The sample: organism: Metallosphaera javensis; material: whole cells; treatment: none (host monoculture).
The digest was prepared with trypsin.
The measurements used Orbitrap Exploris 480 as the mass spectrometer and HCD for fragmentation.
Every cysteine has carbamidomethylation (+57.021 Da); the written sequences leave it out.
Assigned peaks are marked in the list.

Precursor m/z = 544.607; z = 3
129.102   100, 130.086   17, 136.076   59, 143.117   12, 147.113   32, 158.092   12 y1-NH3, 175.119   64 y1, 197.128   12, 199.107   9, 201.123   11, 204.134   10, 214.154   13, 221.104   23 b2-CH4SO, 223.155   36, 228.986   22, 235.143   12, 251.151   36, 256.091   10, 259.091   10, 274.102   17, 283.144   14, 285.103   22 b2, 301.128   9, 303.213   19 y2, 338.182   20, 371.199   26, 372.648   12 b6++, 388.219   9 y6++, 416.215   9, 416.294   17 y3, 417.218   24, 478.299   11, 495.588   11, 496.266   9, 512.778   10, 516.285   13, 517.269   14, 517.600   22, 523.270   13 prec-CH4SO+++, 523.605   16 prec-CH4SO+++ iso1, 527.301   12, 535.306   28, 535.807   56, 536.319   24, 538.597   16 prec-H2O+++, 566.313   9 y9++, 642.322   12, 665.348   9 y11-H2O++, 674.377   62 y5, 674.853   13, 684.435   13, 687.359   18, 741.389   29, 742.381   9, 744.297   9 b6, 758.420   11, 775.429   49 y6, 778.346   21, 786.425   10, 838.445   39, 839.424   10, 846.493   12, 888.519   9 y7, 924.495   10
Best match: M[Oxidation]HTDKDLTEELKR (99%)
Modifications: oxidation on M1; Theoretical neutral mass: 1630.7985 Da; Intensity explained: 28%; Bonds covered: 8 of 12; Observed mass: 1630.799 Da